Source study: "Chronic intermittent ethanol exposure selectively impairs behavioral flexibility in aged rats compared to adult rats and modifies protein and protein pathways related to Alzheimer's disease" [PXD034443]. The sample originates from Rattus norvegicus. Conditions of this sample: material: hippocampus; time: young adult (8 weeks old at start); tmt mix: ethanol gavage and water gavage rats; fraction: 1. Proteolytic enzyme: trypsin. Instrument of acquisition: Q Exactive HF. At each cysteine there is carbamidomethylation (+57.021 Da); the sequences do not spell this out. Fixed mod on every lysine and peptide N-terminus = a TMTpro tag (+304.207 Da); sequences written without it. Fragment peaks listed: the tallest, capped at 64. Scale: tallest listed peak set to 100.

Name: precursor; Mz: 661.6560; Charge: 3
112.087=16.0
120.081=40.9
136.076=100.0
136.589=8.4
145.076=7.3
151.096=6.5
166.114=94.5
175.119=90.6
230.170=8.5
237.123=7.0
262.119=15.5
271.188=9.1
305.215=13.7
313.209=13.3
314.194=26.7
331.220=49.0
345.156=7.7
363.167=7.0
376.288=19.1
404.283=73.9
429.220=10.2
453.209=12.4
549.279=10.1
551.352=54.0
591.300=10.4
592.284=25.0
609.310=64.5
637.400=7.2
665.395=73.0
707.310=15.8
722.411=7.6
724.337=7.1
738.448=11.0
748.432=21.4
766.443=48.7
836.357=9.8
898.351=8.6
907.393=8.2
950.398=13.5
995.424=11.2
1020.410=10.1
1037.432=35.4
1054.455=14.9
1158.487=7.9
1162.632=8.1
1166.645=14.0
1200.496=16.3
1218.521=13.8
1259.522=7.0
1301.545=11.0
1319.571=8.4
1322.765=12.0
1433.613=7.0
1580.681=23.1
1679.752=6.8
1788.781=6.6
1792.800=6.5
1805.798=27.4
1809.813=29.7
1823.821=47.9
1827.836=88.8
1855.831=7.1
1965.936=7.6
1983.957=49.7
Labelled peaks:
mz,ion
175.119,y1 +R
331.220,y2 +R
166.114,y2 2+
609.310,y4 +YD
724.337,y5 +D
1054.455,y8 +SNE
404.283,b1 +V
551.352,b2 +F
665.395,b3 +N
766.443,b4 +T
313.209,y2-H2O
314.194,y2-NH3
429.220,y3-NH3
591.300,y4-H2O
592.284,y4-NH3
707.310,y5-NH3
836.357,y6-NH3
950.398,y7-NH3
1037.432,y8-NH3
1200.496,y9-NH3
1301.545,y10-NH3
748.432,b4-H2O
376.288,a1
637.400,a3
738.448,a4
262.119,internal FN
345.156,internal FNT-H2O
363.167,internal FNT
112.087,immonium R-NH3
120.081,immonium F
136.076,immonium Y
305.215,intact tag
Leading candidate: VFNTYSNEDYDRR [99%]
Monoisotopic mass: 1981.9455 Da | Precursor error: +0.4 ppm | Share of listed intensity explained: 67% | Cleavages seen: 9 of 12 | Species: Rattus norvegicus | Order taken from the database: S6-E8, Y10-D11